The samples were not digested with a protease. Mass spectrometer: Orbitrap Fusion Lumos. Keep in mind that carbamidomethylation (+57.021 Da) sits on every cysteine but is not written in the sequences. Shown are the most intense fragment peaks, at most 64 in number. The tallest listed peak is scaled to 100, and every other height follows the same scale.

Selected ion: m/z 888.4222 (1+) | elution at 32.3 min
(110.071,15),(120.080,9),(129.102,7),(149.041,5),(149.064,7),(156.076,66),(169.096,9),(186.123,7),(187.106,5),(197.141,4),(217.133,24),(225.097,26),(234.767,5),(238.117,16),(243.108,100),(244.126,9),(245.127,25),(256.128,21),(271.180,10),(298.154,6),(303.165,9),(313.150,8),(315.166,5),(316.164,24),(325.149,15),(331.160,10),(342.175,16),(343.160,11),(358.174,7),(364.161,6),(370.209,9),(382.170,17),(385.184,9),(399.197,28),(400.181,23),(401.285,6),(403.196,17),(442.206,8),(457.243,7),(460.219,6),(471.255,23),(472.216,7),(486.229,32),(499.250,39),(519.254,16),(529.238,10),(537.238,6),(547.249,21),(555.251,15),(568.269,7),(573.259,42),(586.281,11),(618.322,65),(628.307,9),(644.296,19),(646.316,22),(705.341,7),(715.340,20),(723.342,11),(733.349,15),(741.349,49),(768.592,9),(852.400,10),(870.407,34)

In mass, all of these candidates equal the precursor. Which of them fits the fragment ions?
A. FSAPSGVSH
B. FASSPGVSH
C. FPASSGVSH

Select C (FPASSGVSH).

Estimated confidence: 99%
Ion assignments: y2 243.108; y1 156.076; a7 618.322; y8 741.349; y6 573.259; int PASSGV 499.250; precursor-H2O 870.407; y5 486.229; y4 399.197; y2-H2O 225.097; b2 245.127; a2 217.133; b3 316.164; int PASSG 400.181; b7 646.316; b6 547.249; int PAS 256.128; b8-H2O 715.340; y7 644.296; b4 403.196; y3 342.175; a6 519.254; int PAS-H2O 238.117; b8 733.349; y6-H2O 555.251; immonium H 110.071; y8-H2O 723.342; int PASS 343.160; b6-H2O 529.238; int SSGV 331.160; immonium F 120.080; int PA 169.096; b7-H2O 628.307; b4-H2O 385.184; int SGV 244.126; b5-H2O 472.216; int VS 187.106